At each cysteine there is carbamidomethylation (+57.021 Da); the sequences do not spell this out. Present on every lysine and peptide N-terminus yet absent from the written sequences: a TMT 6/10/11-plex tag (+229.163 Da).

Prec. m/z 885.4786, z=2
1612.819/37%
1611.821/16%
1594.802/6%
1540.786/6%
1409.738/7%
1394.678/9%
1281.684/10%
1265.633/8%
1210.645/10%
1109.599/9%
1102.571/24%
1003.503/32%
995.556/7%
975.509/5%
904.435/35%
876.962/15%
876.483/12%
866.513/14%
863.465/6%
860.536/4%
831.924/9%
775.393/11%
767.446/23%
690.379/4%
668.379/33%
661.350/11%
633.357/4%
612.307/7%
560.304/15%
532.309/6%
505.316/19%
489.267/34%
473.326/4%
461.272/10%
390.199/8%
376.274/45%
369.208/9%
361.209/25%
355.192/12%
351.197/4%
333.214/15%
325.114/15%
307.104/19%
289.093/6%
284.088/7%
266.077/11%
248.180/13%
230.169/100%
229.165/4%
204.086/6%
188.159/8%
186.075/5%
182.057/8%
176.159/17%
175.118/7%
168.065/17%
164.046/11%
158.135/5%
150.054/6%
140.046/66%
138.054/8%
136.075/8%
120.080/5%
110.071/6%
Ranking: {"MQATNEVVYEK": 0.99}
Mods: only the fixed ones; Elemental formula: C72[13C]8H130N16[15N]2O24S; Calculated monoisotopic mass: 1768.9435 Da; Matched intensity: 58%; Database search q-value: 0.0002; From protein: U5 small nuclear ribonucleoprotein 200 kDa helicase (NEMVEDRAFT_v1g158557, A7RH22); Location: 701-711; Species: Nematostella vectensis; Measured neutral mass: 1768.943 Da; Order not shown by the fragments: none
Fragment assignments: immonium Y (136.075) | intact tag (230.169) | a_1 (333.214) | b_1 (361.209) | y_1 (376.274) | a_2 (461.272) | b_2 (489.267) | y_2 (505.316) | a_3 (532.309) | b_3 (560.304) | a_4 (633.357) | b_4 (661.350) | y_3 (668.379) | y_4 (767.446) | b_5 (775.393) | y_5 (866.513) | p-NH3++ (876.962) | b_6 (904.435) | a_7 (975.509) | y_6 (995.556) | b_7 (1003.503) | b_8 (1102.571) | y_7 (1109.599) | y_8 (1210.645) | b_9 (1265.633) | y_9 (1281.684) | b_10 (1394.678) | y_10 (1409.738)

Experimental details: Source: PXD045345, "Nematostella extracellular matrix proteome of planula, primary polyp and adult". The biological source of the sample is Nematostella vectensis. Experimental condition: material: decellularized mesoglea (extracellular matrix). Digest: trypsin. Instrument of acquisition: Q Exactive.